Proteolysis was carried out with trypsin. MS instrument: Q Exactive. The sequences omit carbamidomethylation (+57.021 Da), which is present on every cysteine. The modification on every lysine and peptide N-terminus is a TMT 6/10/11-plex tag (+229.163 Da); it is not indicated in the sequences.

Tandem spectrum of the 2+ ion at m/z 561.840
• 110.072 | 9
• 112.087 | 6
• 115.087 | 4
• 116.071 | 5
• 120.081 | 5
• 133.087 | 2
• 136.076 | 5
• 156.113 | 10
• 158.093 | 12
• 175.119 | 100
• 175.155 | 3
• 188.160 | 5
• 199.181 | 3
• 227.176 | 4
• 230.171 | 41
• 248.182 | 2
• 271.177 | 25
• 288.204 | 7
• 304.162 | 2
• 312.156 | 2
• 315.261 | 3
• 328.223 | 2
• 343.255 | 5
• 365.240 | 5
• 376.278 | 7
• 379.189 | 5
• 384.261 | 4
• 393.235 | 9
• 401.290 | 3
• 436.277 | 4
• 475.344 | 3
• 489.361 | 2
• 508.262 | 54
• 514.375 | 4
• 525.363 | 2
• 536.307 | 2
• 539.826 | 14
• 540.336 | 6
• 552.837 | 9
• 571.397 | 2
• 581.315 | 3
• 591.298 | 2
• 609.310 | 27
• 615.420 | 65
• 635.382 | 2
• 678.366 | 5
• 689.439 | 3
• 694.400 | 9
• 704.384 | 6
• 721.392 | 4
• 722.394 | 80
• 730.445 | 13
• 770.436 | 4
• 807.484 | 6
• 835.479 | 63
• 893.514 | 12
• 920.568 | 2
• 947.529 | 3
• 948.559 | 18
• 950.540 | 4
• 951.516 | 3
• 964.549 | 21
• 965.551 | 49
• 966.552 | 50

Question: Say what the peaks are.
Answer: 112.087 (imm(R-NH3)), 136.076 (imm(Y)), 158.093 (y1-NH3), 175.119 (y1), 199.181 (internal LI-CO), 227.176 (internal LI), 230.171 (tag ion), 271.177 (y2-NH3), 288.204 (y2), 328.223 (internal TLI), 365.240 (a1), 384.261 (y3-NH3), 393.235 (b1), 401.290 (y3), 508.262 (b2), 514.375 (y4), 552.837 (parent-H2O^2), 581.315 (a3), 591.298 (b3-H2O), 609.310 (b3), 615.420 (y5), 694.400 (a4), 704.384 (b4-H2O), 722.394 (b4), 730.445 (y6), 807.484 (a5), 835.479 (b5), 920.568 (a6), 948.559 (b6)

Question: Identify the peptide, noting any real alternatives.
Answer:
- YDTLIIR (0.99)

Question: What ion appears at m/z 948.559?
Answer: The signal at m/z 948.559 is annotated b6: the first 6 residues (YDTLII), charge 1+.

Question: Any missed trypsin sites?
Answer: The peptide contains none.

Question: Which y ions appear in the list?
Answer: y1, y2, y3, y4, y5 and y6.